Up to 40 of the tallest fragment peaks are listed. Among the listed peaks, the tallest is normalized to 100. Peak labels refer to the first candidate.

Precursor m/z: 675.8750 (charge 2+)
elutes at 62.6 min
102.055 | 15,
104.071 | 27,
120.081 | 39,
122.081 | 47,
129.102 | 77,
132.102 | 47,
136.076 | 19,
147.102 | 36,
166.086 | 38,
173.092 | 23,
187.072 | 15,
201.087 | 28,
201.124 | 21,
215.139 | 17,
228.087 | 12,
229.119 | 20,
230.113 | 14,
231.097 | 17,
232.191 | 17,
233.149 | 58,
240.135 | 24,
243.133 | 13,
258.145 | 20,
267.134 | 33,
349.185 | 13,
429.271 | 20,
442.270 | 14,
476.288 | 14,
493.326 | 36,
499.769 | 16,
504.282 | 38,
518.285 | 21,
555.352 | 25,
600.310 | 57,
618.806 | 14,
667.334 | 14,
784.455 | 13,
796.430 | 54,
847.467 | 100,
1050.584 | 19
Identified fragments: {"y1 +I": 132.10, "y8": 847.47, "b2 +KE": 258.15, "b4 +FV": 504.28, "y2-NH3": 229.12, "b2-H2O": 240.14, "a4": 476.29, "int(KYG)": 349.19, "immonium E": 102.06, "immonium F": 120.08, "immonium Y": 136.08}
Leading candidate: KEFVPGVKYGNI - probable, 90%
Mods: none | Theoretical neutral mass: 1349.7343 Da | Error: +0.8 ppm | Share of listed intensity explained: 30% | Species: Homo sapiens | Precursor neutral mass: 1349.735 Da | Order taken from the database: K1-E2, F3-V4, P5-N11

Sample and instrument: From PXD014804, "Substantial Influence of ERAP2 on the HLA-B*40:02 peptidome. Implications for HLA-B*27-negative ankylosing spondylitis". Sample: Homo sapiens. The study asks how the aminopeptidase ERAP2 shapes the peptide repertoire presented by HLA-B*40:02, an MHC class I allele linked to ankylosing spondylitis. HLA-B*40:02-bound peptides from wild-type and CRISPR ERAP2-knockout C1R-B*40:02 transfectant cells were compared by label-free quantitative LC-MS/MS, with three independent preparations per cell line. The sample: strain: HMy2.C1R transfected with HLA-B*40:02; material: B lymphoblastoid cells; extract: HLA class I-bound peptides (W6/32 immunoaffinity, acid elution). No digest: the peptides were measured without adding a protease. The fragmentation method was HCD, and the measurements were made on Q Exactive.